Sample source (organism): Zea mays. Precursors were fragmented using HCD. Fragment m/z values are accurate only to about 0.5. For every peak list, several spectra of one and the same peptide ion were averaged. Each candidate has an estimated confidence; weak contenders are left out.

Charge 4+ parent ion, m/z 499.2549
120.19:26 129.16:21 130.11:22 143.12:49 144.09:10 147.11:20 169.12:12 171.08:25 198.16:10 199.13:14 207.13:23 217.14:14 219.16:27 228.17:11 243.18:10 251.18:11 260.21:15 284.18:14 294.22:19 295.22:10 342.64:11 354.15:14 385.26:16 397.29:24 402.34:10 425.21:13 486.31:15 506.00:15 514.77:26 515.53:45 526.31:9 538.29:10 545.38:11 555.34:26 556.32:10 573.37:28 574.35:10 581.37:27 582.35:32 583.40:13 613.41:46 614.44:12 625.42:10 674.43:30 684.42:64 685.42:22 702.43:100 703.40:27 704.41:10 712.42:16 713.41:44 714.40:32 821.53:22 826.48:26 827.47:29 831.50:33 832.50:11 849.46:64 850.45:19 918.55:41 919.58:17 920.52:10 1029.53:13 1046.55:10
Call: IRDTSEFVQSFASEHLK
Estimated probability: 99%
Molecular formula: C88H136N24O29 | Matched intensity: 53% | Cleavages seen: 13 of 16
Marked peaks: 147.11 (y_1) | 260.21 (y_2) | 397.29 (y_3) | 526.31 (y_4) | 613.41 (y_5) | 684.42 (y_6) | 831.50 (y_7) | 918.55 (y_8) | 1046.55 (y_9) | 385.26 (b_3) | 486.31 (b_4) | 702.43 (b_6) | 849.46 (b_7) | 582.35 (b_10 2+) | 129.16 (y_1-H2O) | 130.11 (y_1-NH3) | 243.18 (y_2-NH3) | 1029.53 (y_9-NH3) | 555.34 (b_5-H2O) | 545.38 (a_5) | 674.43 (a_6) | 573.37 (b_5 or y_10 2+) | 120.19 (immonium F) | 614.44 (y_5 13C) | 703.40 (b_6 13C) | 832.50 (y_7 13C) | 850.45 (b_7 13C) | 919.58 (y_8 13C)